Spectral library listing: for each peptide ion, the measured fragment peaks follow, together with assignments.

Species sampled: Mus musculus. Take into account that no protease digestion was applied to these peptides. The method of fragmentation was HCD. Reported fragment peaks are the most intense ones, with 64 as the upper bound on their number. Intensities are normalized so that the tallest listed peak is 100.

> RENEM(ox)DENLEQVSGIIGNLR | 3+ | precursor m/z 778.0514
101.072 : 23.1 "Q immonium"
102.056 : 25.1 "E immonium"
110.072 : 12.7
120.082 : 35.8
123.081 : 9.3
129.066 : 8.8
129.103 : 41.4
132.103 : 12.3
136.076 : 29.3
159.092 : 9.4
166.087 : 10.5
169.087 : 7.7
175.120 : 11.4 "y1"
183.150 : 9.5
184.074 : 9.5
197.129 : 13.7
200.140 : 14.0 "internal-NL-CO"
201.124 : 8.5
213.160 : 7.9
215.140 : 8.0 "internal-LE-CO"
226.119 : 8.8
228.135 : 13.7 "internal-NL"
230.114 : 9.4 "internal-EQ-CO"
240.099 : 18.2 "internal-EQ-H2O"
242.151 : 66.6
243.135 : 33.7 "internal-LE"
245.078 : 7.8 "internal-DE"
258.109 : 15.3 "internal-EQ"
267.160 : 8.5
277.144 : 13.7
295.166 : 22.1
327.240 : 11.4
342.204 : 11.7
355.235 : 29.3
371.194 : 22.1 "internal-LEQ"
385.210 : 14.7
406.199 : 14.4
413.241 : 8.5
456.283 : 15.4
459.269 : 44.4 "y4"
484.279 : 41.8
517.698 : 11.2 "b8^2"
548.273 : 9.6
572.354 : 37.7 "y5"
574.240 : 39.5 "b9^2"
638.761 : 13.5 "b10^2"
647.343 : 21.1
676.275 : 10.5 "b5"
685.438 : 12.1 "y6"
695.615 : 8.4
695.866 : 8.2
702.791 : 8.4 "b11^2"
742.459 : 50.3 "y7"
752.325 : 12.6 "b12^2"
791.302 : 9.3 "b6"
829.492 : 100.0 "y8"
920.345 : 10.8 "b7"
928.560 : 29.8 "y9"
1034.388 : 33.4 "b8"
1056.620 : 19.3 "y10"
1147.473 : 21.7 "b9"
1185.664 : 8.5 "y11"
1276.516 : 20.1 "b10"
1404.576 : 8.7 "b11"
Assignment confidence: 99%

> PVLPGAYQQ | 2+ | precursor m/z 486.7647
101.072 : 25.0 "Q immonium"
102.056 : 7.6
109.065 : 11.5
110.072 : 7.1
113.060 : 8.1
120.081 : 11.6
121.102 : 7.2
123.081 : 15.6
129.066 : 5.7 "y1-H2O"
129.103 : 15.9
130.050 : 53.3 "y1-NH3"
136.076 : 100.0 "Y immonium"
137.097 : 6.7
139.112 : 5.6
147.077 : 67.0 "y1"
155.082 : 10.1 "internal-PG"
165.092 : 5.6
167.107 : 18.3
169.086 : 68.6
169.098 : 7.1
169.134 : 34.8 "a2"
181.098 : 8.1
183.102 : 8.8
183.150 : 6.0
184.074 : 5.4
187.145 : 6.6
197.129 : 64.5 "b2"
199.097 : 7.5
209.118 : 5.1
217.098 : 6.6
217.155 : 5.4
223.072 : 6.7
223.134 : 9.3
225.113 : 6.6
226.119 : 30.6 "internal-PGA"
227.128 : 19.7
229.108 : 16.7
240.098 : 9.2
241.083 : 20.3
241.155 : 5.0
243.123 : 13.9
243.171 : 7.7
244.155 : 13.4
257.125 : 21.8 "y2-H2O"
258.109 : 28.9 "y2-NH3"
275.136 : 6.9 "y2"
292.130 : 21.3 "internal-YQ"
310.213 : 24.2 "b3"
339.204 : 5.1 "internal-LPGA"
361.188 : 14.9
389.183 : 20.5 "internal-PGAY"
406.210 : 5.6
422.241 : 11.1
454.278 : 5.3
454.613 : 5.2
464.288 : 7.2 "b5"
507.331 : 14.3 "a6"
517.242 : 16.1 "internal-PGAYQ"
535.325 : 45.9 "b6"
585.304 : 5.3
663.311 : 14.1 "y6"
670.394 : 6.8 "a7"
698.389 : 10.8 "b7"
718.375 : 11.3
Assignment confidence: 99%

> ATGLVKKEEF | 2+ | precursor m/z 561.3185
100.077 : 14.1
102.056 : 22.0 "E immonium"
110.072 : 12.9
111.081 : 9.4
115.076 : 19.5
116.071 : 14.8
120.081 : 38.6 "F immonium"
123.081 : 11.5
127.087 : 10.7
129.103 : 100.0
130.050 : 12.3
136.076 : 18.4
143.118 : 13.0
145.098 : 38.3 "a2"
148.061 : 26.7
155.082 : 13.7 "b2-H2O"
159.077 : 9.3
166.087 : 25.2 "y1"
169.086 : 20.6
171.113 : 17.9
173.093 : 35.3 "b2"
181.087 : 11.9
195.077 : 9.2
199.097 : 27.0
201.124 : 10.6
212.104 : 35.1 "b3-H2O"
217.082 : 13.6
230.114 : 16.3 "b3"
231.098 : 19.9
239.128 : 10.1
241.083 : 12.4
247.130 : 23.2
253.108 : 9.8
257.139 : 11.4
259.093 : 9.5
263.140 : 79.7
271.118 : 11.8
277.119 : 17.8 "y2-H2O"
287.161 : 15.6
315.204 : 27.1 "a4"
330.167 : 21.0
343.198 : 16.4 "b4"
379.222 : 17.1
383.734 : 13.0
387.696 : 12.4
431.739 : 11.7
444.229 : 9.9
475.273 : 50.3 "y8^2"
478.776 : 14.0 "b9^2"
487.781 : 20.1
525.797 : 44.4 "y9^2"
552.268 : 16.1 "y4"
552.310 : 21.6 "precursor-H2O^2"
614.352 : 9.5
676.815 : 9.5
680.363 : 28.6 "y5"
774.383 : 16.5
779.432 : 28.5 "y6"
784.459 : 10.5
841.345 : 28.7
859.356 : 33.2
863.403 : 14.2
873.452 : 13.5
949.537 : 23.7 "y8"
Assignment confidence: 99%